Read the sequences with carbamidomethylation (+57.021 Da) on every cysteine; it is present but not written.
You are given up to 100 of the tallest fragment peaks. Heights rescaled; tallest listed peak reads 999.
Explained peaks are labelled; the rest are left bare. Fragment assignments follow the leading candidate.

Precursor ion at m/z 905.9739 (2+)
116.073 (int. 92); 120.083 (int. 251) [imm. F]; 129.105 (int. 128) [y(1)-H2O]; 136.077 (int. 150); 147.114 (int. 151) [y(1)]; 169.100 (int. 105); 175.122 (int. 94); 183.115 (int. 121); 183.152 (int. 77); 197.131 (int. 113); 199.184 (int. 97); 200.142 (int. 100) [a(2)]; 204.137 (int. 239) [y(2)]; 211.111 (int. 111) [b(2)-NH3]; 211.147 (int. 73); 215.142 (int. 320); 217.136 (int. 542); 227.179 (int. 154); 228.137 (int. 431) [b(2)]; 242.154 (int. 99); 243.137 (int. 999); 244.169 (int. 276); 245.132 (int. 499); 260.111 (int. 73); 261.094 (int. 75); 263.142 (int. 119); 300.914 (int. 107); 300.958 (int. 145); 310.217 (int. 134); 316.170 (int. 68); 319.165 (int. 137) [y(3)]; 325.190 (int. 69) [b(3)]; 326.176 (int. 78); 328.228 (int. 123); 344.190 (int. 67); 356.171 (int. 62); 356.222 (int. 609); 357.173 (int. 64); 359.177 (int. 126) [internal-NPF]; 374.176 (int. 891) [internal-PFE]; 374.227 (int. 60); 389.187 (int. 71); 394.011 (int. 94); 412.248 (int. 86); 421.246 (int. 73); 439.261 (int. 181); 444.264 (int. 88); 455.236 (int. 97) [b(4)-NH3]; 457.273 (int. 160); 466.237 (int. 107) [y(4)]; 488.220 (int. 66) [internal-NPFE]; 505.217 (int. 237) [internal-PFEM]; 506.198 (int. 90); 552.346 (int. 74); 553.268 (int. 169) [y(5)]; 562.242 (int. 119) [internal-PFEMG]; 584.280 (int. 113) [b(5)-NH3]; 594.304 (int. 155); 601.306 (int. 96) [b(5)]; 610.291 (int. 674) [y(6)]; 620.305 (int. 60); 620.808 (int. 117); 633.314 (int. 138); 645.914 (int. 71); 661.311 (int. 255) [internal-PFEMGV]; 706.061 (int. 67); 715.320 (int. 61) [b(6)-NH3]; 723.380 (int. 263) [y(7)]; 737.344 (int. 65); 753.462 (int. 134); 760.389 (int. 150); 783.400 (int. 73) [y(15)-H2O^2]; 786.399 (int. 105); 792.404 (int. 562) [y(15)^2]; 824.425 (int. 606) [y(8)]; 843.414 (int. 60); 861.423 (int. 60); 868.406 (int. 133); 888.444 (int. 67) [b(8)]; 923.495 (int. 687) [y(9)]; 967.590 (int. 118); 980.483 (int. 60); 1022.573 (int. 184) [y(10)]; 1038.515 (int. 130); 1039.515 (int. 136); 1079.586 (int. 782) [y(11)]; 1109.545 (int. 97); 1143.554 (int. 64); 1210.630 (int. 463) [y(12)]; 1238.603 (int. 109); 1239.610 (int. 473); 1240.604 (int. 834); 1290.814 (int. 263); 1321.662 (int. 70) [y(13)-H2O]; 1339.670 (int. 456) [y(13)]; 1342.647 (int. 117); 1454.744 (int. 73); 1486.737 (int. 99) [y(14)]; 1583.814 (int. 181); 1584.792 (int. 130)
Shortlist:
- LNPFEMGVVTIGSFDGK	probable
Modifications: none; Theoretical neutral mass: 1809.8971 Da; Precursor error: +19.9 ppm; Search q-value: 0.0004; Order taken from the database: L1-N2

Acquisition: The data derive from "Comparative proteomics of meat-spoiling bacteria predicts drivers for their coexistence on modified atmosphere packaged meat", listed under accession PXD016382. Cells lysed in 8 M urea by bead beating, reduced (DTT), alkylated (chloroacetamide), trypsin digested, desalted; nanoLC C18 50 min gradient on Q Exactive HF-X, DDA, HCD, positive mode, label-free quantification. The sample: material: bacterial cells; medium: meat simulation medium; time: exponential growth phase. Proteolysis: trypsin. Spectra were acquired by HCD fragmentation; the instrument was Q Exactive HF-X.